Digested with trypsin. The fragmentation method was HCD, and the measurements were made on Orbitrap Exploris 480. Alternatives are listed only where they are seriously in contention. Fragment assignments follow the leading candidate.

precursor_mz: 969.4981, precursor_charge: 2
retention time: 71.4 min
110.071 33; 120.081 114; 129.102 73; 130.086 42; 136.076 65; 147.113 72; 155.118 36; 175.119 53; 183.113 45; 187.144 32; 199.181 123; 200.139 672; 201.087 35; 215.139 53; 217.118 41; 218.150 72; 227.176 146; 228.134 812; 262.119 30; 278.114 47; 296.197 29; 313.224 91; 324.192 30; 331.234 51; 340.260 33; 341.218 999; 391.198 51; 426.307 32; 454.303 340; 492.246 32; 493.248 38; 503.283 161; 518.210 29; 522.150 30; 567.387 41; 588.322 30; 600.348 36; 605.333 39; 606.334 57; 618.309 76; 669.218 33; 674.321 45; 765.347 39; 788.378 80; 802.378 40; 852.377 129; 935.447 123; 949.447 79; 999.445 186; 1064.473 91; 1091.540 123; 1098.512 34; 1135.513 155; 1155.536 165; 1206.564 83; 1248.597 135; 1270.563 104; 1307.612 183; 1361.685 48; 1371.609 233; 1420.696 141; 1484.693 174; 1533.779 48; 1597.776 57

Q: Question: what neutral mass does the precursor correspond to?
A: (m/z − 1.00728) × 2 = 1936.982 Da.

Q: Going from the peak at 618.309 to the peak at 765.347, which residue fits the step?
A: The spacing comes out at 147.038. That corresponds to methionine (M) with oxidation, residue mass 147.035.

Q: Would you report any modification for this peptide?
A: Yes, list oxidation on M12.

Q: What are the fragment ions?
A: y1 +K = 147.113 | y2 +A = 218.150 | y3 +I = 331.234 | y5 +GD = 503.283 | y6 +D = 618.309 | y7 +M(ox) = 765.347 | y8 +S = 852.377 | y9 +F = 999.445 | y10 +V = 1098.512 | y11 +G = 1155.536 | y12 +D = 1270.563 | y13 +T = 1371.609 | y14 +I = 1484.693 | y15 +I = 1597.776 | b2 +NI = 228.134 | b3 +L = 341.218 | b4 +I = 454.303 | b5 +I = 567.387 | y1-H2O = 129.102 | y1-NH3 = 130.086 | y8-CH4SO = 788.378 | y9-CH4SO = 935.447 | y11-CH4SO = 1091.540 | y12-CH4SO = 1206.564 | y13-CH4SO = 1307.612 | y14-CH4SO = 1420.696 | y15-CH4SO = 1533.779 | b3-NH3 = 324.192 | a2 = 200.139 | a3 = 313.224 | a4 = 426.307 | internal IT-CO = 187.144 | internal IL-CO = 199.181 | internal IT = 215.139 | internal IL = 227.176 | internal ILI = 340.260 | internal GVFS = 391.198 | immonium F = 120.081

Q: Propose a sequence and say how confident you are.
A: NILIITDGVFSM(ox)DGDIAK [high]

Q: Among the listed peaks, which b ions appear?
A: b2, b3, b4 and b5.

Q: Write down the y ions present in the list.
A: y1, y2, y3, y5, y6, y7, y8, y9, y10, y11, y12, y13, y14 and y15.

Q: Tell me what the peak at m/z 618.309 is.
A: m/z 618.309 is due to y6, that is, the last 6 residues (DGDIAK), charge 1+.